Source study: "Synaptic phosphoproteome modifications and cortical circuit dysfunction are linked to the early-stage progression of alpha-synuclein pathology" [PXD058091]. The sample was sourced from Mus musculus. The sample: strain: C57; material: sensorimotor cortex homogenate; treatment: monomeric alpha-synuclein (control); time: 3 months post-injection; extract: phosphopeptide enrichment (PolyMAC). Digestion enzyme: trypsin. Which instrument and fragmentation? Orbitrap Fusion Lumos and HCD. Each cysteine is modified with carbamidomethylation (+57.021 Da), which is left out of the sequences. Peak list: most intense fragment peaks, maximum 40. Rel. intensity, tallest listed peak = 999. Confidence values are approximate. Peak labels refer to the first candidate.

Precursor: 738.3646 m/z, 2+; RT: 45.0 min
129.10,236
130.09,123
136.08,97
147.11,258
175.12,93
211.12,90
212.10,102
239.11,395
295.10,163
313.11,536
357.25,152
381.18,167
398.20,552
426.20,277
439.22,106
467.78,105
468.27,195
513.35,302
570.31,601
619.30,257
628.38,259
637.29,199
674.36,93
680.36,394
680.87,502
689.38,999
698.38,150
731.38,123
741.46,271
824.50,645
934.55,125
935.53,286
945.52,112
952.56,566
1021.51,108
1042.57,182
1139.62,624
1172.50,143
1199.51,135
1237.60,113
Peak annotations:
129.10 y1-H2O
130.09 y1-NH3
147.11 y1
295.10 b3-H2O
313.11 b3
357.25 y3
398.20 a4
426.20 b4
513.35 y4
628.38 y5
637.29 b6-H3PO4
689.38 precursor-H3PO4++
741.46 y6
824.50 y7-H3PO4
952.56 y8-H3PO4
1021.51 b9-H3PO4
1199.51 b10-NH3
Putative peptide: [-17.0265]-QSNIQT[+79.9663]LDRPIK
Reliability: 0.90
Close rivals: n/a
Modifications: cyclisation to pyroglutamate on the N-terminus and phosphorylation on T6
Molecular formula: C60H103N18O23P
Precursor mass error: -2.3 ppm
Explained intensity: 53%
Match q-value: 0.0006
Protein match: BTB/POZ domain-containing protein KCTD16 (Kctd16, Q5DTY9)
Position in protein: 335-346
Organism: Mus musculus
Measured neutral mass: 1474.715 Da